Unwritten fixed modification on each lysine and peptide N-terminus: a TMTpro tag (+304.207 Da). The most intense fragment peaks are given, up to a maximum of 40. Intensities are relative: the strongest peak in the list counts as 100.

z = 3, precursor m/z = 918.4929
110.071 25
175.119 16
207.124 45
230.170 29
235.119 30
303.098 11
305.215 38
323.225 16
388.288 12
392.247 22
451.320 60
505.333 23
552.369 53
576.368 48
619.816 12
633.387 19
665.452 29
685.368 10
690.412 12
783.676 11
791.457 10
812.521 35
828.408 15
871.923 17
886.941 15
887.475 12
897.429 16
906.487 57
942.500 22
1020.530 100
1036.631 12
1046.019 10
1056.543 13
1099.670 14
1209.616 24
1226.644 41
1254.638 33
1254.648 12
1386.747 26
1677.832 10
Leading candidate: SIAGGTDNPHIGDDSSIFITK
ID confidence: very strong
Other candidates: none close
Modifications: only the fixed ones | Precursor mass error: +1.5 ppm | Explained intensity: 72% | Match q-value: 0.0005 | Source protein: Disks large homolog 1 (Dlg1, Q811D0) | Neutral mass: 2752.457 Da | Specificity: one end was not made by the enzyme
Peak annotations: immonium H at 110.071, int PH-CO at 207.124, int PH at 235.119, intact tag at 305.215, b1 at 392.247, y1 at 451.320, b2 at 505.333, y2 at 552.369, b3 at 576.368, b4 at 633.387, y3 at 665.452, y10-NH3^2 at 685.368, b5 at 690.412, b6 at 791.457, y4 at 812.521, b7 at 906.487, b8 at 1020.530, y7 at 1099.670, a10 at 1226.644, b10 at 1254.638, y10 at 1386.747

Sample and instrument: The analysed material came from Mus musculus. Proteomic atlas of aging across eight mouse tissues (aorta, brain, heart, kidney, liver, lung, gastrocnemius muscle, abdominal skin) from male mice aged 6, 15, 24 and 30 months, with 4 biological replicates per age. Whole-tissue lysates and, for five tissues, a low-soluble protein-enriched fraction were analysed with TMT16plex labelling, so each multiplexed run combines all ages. Experimental condition: strain: C57BL/6J; genotype: wild type; mixed in run: ages 6, 15, 24 and 30 months. Enzyme: trypsin. The spectra were recorded on Orbitrap Fusion Lumos.